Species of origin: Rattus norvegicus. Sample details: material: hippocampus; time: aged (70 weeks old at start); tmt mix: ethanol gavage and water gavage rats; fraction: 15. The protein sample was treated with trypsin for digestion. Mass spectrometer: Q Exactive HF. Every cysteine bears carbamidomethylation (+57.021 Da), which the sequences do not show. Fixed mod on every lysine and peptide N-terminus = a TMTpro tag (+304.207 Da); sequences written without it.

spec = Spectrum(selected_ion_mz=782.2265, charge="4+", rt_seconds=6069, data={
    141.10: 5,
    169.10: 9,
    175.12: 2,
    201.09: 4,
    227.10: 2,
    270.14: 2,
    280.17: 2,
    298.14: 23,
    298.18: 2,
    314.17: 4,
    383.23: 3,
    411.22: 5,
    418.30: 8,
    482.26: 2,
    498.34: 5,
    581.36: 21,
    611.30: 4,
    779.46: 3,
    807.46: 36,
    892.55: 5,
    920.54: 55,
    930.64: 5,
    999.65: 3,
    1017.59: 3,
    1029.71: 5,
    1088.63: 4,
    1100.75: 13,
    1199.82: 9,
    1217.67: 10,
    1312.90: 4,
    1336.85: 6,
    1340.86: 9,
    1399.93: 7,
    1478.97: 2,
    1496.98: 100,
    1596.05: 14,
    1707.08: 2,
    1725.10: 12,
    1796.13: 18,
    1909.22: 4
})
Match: LYPELPAEIAEVPSLVAVKPLLR 0.99
Formula: C135[13C]14H247N29[15N]4O38
Error: +0.3 ppm
Bonds covered: 19 of 22
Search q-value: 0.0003
Precursor neutral mass: 3124.877 Da
Ion assignments: 175.12 is y_1+, 498.34 is y_4+, 930.64 is y_5+, 1029.71 is y_6+, 1100.75 is y_7+, 1199.82 is y_8+, 1312.90 is y_9+, 1399.93 is y_10+, 1496.98 is y_11+, 1596.05 is y_12+, 1725.10 is y_13+, 1796.13 is y_14+, 1909.22 is y_15+, 418.30 is b_1+, 581.36 is b_2+, 807.46 is b_4+, 920.54 is b_5+, 1017.59 is b_6+, 1088.63 is b_7+, 1217.67 is b_8+, 1478.97 is y_11-H2O+, 1707.08 is y_13-H2O+, 779.46 is a_4+, 892.55 is a_5+, 141.10 is internal-PA-CO, 169.10 is internal-PA, 201.09 is internal-AE, 227.10 is internal-PE, 280.17 is internal-PSL-H2O, 298.14 is internal-PAE, 298.18 is internal-PSL, 314.17 is internal-AEI, 411.22 is internal-ELPA, 482.26 is internal-PAEIA, 611.30 is internal-PAEIAE